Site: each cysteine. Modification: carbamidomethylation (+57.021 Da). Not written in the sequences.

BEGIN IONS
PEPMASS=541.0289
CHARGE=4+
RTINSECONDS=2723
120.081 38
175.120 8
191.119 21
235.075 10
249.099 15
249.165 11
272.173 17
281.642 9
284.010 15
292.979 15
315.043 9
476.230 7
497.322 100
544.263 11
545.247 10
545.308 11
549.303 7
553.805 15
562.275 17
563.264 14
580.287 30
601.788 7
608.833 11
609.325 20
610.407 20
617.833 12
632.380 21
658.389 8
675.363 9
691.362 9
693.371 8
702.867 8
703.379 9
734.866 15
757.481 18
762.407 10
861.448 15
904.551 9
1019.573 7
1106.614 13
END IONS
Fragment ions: y1 +R (175.12); y2 +P (272.17); y4 +PK (497.32); y4++ (249.17); y5 +L (610.41); y6 +F (757.48); y7 +F (904.55); y8 +D (1019.57); y9 +S (1106.61); y9++ (553.81); y10++ +Q (617.83); y12++ +SM(ox) (734.87); b5 (580.29); b6 +I (693.37); y10-H2O++ (608.83); y10-NH3++ (609.33); y12-CH4SO++ (702.87); b2-NH3 (249.10); b4-NH3 (476.23); b5-H2O (562.28); b5-NH3 (563.26); b5-H2O++ (281.64); b6-H2O (675.36); internal-SM(ox) (235.08); imm F (120.08)
Likeliest peptide: QHLNSISM(ox)QSDFFLPKPR (confident, 99%)
Modifications: oxidation on M8
Elemental formula: C96H149N27O28S
Share of listed intensity explained: 71%
Organism: Homo sapiens
Observed mass: 2160.086 Da
Order not fixed by the main ion series: Q1-S5, S7-M8, P15-K16

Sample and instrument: In terms of species, the sample is from Homo sapiens. Proteolysis: trypsin. These are HCD spectra.